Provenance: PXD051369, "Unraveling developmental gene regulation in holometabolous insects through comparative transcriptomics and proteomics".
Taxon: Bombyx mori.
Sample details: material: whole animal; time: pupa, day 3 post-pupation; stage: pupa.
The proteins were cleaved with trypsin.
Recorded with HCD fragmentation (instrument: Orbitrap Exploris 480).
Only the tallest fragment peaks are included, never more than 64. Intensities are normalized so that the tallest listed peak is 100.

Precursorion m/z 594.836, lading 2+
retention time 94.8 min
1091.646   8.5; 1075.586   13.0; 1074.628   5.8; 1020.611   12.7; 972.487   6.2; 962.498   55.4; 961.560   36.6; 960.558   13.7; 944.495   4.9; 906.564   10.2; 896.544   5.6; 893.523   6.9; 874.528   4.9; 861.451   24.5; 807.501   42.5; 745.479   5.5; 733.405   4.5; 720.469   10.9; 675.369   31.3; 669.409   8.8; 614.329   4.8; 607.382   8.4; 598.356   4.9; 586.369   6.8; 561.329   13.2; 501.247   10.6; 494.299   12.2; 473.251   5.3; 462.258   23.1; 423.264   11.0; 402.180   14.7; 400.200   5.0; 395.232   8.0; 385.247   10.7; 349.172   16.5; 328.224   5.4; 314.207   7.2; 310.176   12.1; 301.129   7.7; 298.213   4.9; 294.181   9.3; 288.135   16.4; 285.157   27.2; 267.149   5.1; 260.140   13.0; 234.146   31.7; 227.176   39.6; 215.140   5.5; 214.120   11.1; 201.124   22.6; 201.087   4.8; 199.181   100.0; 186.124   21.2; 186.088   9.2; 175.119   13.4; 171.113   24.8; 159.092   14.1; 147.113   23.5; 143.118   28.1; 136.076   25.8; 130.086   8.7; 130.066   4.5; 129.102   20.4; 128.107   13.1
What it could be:
#1 ILTWNVLDSK (prob. 0.99)
Theoretical neutral mass: 1187.6550 Da
Share of listed intensity explained: 53%
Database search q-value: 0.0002
Ions assigned: y1+ (147.113); y2+ (234.146); y3+ (349.172); y4+ (462.258); y5+ (561.329); y6+ (675.369); y7+ (861.451); y8+ (962.498); y9+ (1075.586); b2+ (227.176); b3+ (328.224); y1-H2O+ (129.102); y1-NH3+ (130.086); y8-H2O+ (944.495); a2+ (199.181); int. NV-CO (186.124); int. NV (214.120); int. LT (215.140); int. TW-CO (260.140); int. TW (288.135); int. WN (301.129); int. WNV (400.200); int. TWN (402.180); int. TWNV (501.247); imm W (159.092)